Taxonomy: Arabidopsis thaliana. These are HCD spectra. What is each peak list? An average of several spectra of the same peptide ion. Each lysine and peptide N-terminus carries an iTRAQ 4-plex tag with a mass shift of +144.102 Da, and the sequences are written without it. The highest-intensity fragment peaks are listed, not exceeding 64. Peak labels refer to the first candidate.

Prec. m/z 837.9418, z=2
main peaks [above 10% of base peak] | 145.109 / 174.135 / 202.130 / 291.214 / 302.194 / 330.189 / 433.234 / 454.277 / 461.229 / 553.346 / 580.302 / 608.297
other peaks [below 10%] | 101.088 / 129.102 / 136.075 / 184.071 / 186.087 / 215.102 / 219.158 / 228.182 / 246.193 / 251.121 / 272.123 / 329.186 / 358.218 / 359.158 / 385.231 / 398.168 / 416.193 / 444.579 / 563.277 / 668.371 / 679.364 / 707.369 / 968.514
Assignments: 291.21 (y_1); 454.28 (y_2); 553.35 (y_3); 668.37 (y_4); 968.51 (y_8); 202.13 (b_1); 330.19 (b_2); 461.23 (b_3); 608.30 (b_4); 707.37 (b_5); 174.14 (a_1); 302.19 (a_2); 433.23 (a_3); 580.30 (a_4); 679.36 (a_5); 215.10 (int(VD)); 272.12 (int(GVD)); 359.16 (int(SGVD)); 136.08 (Imm-Y); 145.11 (cleaved tag)
Rank 1: GQMFVGSGVDVYK (almost certain)
Modified residues: only the fixed ones | Elemental formula: C70[13C]6H119N17[15N]2O21S | Theoretical neutral mass: 1673.8691 Da | Explained intensity: 89% | Source protein: Putative elongation factor TypA-like SVR3, chloroplastic (SVR3, F4K410) | Organism: Arabidopsis thaliana | Stretches of unproven order: G6-V9